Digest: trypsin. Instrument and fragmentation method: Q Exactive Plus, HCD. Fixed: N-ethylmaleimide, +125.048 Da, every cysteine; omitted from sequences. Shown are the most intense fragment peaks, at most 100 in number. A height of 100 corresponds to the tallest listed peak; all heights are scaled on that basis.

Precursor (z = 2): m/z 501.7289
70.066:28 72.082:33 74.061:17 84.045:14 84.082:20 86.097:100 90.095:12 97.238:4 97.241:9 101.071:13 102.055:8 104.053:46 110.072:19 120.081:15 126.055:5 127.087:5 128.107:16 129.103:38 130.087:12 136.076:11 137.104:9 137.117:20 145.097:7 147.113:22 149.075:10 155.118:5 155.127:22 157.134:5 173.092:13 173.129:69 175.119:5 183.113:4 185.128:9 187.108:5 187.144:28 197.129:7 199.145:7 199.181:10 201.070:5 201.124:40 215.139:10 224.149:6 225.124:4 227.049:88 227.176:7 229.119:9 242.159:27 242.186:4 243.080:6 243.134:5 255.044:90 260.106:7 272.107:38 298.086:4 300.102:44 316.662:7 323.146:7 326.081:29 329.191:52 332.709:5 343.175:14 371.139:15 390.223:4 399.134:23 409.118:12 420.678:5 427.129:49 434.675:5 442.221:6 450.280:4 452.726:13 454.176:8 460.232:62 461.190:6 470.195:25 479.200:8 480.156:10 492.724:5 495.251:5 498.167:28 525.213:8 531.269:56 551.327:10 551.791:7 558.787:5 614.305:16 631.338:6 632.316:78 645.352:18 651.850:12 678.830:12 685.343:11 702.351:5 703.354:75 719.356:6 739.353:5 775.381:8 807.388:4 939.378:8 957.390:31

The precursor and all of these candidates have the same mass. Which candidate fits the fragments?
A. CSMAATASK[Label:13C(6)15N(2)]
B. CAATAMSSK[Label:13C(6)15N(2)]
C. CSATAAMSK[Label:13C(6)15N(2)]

Which one? B, CAATAMSSK[Label:13C(6)15N(2)]. A count of matched b and y ions gives 2 for A, 10 for B and 2 for C.

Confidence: almost certain, 99%
Assigned peaks:
155.127,y1
242.159,y2
329.191,y3
460.232,y4
531.269,y5
632.316,y6
316.662,y6++
703.354,y7
300.102,b2
371.139,b3
137.117,y1-H2O
224.149,y2-H2O
442.221,y4-H2O
614.305,y6-H2O
685.343,y7-H2O
343.175,y7-H2O++
454.176,b4-H2O
525.213,b5-H2O
201.070,a1
272.107,a2
492.724,precursor-H2O++
74.061,imm(T)
104.053,imm(M)